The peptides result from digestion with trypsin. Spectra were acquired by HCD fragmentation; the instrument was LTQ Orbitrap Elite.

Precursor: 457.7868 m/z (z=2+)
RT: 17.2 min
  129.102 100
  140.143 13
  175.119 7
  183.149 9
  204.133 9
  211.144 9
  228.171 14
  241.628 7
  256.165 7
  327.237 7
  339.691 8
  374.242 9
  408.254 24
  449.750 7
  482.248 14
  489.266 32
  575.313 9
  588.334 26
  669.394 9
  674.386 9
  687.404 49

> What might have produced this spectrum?
VKVVN(+0.98)GLGK (0.98)

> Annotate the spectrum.
129.102 y1-H2O, 204.133 y2, 211.144 b2-NH3, 228.171 b2, 327.237 b3, 374.242 y4, 408.254 y8 2+, 489.266 y5, 588.334 y6, 687.404 y7